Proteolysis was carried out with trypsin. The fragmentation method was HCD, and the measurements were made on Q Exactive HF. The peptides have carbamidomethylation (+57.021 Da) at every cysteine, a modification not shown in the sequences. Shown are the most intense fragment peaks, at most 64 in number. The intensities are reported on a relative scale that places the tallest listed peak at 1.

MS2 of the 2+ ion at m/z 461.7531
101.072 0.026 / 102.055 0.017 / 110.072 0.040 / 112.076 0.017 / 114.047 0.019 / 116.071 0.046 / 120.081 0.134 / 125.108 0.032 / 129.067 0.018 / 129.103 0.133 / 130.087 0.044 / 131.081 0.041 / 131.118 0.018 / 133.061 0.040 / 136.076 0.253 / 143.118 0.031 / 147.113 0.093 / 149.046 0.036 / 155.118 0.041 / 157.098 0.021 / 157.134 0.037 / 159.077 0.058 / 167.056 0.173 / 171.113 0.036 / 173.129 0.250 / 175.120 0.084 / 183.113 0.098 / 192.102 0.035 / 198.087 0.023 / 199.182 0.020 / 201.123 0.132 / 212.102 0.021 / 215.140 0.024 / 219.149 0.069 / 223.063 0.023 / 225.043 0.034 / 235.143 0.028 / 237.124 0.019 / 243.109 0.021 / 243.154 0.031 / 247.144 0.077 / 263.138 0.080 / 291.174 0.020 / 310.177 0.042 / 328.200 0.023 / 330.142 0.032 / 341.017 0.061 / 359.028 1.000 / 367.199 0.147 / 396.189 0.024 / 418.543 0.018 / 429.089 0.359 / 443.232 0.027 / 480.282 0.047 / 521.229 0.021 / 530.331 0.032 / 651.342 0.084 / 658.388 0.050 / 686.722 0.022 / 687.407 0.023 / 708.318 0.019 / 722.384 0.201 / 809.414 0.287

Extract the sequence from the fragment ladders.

The uncharged mass of the precursor at m/z 461.7531 (2+) is 921.492 Da.

y ladder (C-terminus first), start = water + proton (19.018):
y1 147.113: +128.095 = K
y2 310.177: +163.064 = Y
y3 367.199: +57.022 = G
y4 480.282: +113.083 = L/I
y6 651.342: +171.060 = a gap that could be G + N
y7 722.384: +71.042 = A
y8 809.414: +87.030 = S
What remains between the final y ion and the whole peptide (MH+)? 113.08 = L/I

These singly charged ions give only part of the sequence: LSA(171.060 Da)LGYK. L is written for L/I.

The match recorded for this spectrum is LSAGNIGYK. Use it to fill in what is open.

171.060 = GN (calculated 171.064)
The peptide's calculated mass is 921.492 Da.

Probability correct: 0.99
Peak labels: y1 (147.113); y2 (310.177); y3 (367.199); y4 (480.282); y6 (651.342); y7 (722.384); y8 (809.414); b2 (201.123); y1-H2O (129.103); y1-NH3 (130.087); b2-H2O (183.113); a2 (173.129); internal AGN (243.109); internal SAGN (330.142); Imm-Y (136.076)